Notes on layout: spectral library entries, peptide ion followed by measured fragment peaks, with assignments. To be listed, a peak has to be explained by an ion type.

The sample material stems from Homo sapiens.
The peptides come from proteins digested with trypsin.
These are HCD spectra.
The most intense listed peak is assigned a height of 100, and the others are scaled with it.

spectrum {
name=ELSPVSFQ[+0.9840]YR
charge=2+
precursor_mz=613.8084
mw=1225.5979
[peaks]
[120.081 2] imm. F | [136.076 1] imm. Y | [157.098 6] int(SP-CO) | [158.093 3] y1-NH3 | [169.134 43] int(PV-CO) | [175.120 12] y1 |
[185.093 7] int(SP) | [187.108 2] int(VS) | [197.129 27] int(PV) | [201.124 2] int(LS) | [207.113 5] int(SF-CO) | [215.140 41] a2 |
[225.124 13] b2-H2O | [235.108 2] int(SF) | [243.135 9] b2 | [266.151 13] int(SPV-H2O) | [284.161 13] int(SPV) | [312.156 15] b3-H2O |
[321.156 6] y2-NH3 | [330.166 2] b3 | [338.183 41] y2 | [364.152 2] int(SFQ[+0.9840]) | [409.210 3] b4-H2O | [449.226 4] y7^2 |
[467.228 7] y3 | [508.280 2] b5-H2O | [560.274 2] int(PVSFQ[+0.9840]) | [683.320 3] y5-H2O | [701.329 100] y5 | [782.384 2] y6-H2O |
[800.398 20] y6 | [879.443 2] y7-H2O | [897.451 48] y7 | [966.480 2] y8-H2O | [984.482 24] y8
}
ID confidence: 0.99